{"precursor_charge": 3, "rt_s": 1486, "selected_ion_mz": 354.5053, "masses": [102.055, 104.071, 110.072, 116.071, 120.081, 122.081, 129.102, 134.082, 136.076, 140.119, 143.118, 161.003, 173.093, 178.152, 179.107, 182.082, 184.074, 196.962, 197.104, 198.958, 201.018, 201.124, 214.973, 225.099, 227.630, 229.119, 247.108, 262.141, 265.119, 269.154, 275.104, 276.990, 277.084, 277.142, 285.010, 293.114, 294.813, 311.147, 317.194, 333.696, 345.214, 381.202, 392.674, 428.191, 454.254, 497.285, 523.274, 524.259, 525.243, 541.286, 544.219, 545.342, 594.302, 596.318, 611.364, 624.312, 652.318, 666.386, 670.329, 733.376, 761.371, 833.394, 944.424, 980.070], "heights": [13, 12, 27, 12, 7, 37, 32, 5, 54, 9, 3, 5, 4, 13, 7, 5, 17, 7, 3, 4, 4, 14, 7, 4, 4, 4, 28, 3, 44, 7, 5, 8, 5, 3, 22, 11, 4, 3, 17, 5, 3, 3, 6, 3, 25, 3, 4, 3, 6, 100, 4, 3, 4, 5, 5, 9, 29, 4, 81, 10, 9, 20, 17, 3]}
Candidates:
* VEYESHRAA 99%
Mods: none
Chemical formula: C45H68N14O16
Theoretical neutral mass: 1060.4938 Da
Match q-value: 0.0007
Residues the ladder does not order: V1-E2, R7-A9
Fragment annotation:
317.194 y3
454.254 y4
227.630 y4(2+)
541.286 y5
670.329 y6
833.394 y7
229.119 b2
523.274 y5-H2O
524.259 y5-NH3
262.141 y5-H2O(2+)
652.318 y6-H2O
944.424 y8-H2O
201.124 a2
197.104 internal SH-CO
225.099 internal SH
265.119 internal EY-CO
275.104 internal EY-H2O
293.114 internal EY
381.202 internal SHR
102.055 E immonium
110.072 H immonium
136.076 Y immonium

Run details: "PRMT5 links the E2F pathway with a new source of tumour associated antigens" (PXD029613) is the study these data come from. The sample was obtained from Homo sapiens. Immunopeptidomics of HLA class I peptides from HCT116 colon cancer cells treated with the PRMT5 inhibitor T1-44 or DMSO vehicle. The aim is to find retained-intron-derived peptides presented on MHC class I after PRMT5 inhibition. Sample conditions: strain: HCT116; material: colon cancer cells. The analysis was done without digesting the sample with a protease. Instrument used: Orbitrap Fusion Lumos.